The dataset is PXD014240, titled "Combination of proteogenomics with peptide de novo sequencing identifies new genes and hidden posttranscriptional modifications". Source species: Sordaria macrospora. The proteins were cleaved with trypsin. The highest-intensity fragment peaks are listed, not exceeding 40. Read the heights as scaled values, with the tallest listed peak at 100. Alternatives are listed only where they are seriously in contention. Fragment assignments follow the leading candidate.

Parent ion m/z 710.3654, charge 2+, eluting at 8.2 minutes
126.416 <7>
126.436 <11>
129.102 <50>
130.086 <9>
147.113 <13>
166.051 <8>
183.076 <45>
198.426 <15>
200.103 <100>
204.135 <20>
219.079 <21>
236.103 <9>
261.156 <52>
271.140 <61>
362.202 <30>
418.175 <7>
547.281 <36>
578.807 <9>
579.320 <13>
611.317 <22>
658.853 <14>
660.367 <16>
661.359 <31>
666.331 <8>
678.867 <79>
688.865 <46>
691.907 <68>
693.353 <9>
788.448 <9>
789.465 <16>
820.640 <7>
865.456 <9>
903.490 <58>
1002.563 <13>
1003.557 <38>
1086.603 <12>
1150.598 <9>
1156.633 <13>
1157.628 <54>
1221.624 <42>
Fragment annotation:
m/z 129.10: y1-H2O
m/z 130.09: y1-NH3
m/z 147.11: y1
m/z 183.08: b2-NH3
m/z 200.10: b2
m/z 204.14: y2
m/z 219.08: int. AM(+15.99)
m/z 261.16: y3
m/z 271.14: b3
m/z 362.20: y4
m/z 418.18: b4
m/z 547.28: y6
m/z 660.37: y7
m/z 666.33: y13-NH3^2+
m/z 903.49: y9
m/z 1002.56: y10
m/z 1156.63: y12-CH4SO
Top hit: AQAM(+15.99)VDKINATGGK
Conf.: very strong
Competing matches: none
Theoretical neutral mass: 1418.7188 Da; Precursor mass error: -1.8 ppm; Backbone bonds with an ion: 10 of 13; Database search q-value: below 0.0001; Neutral mass: 1418.716 Da; Order not shown by the fragments: A1-Q2, D6-K7, N9-A10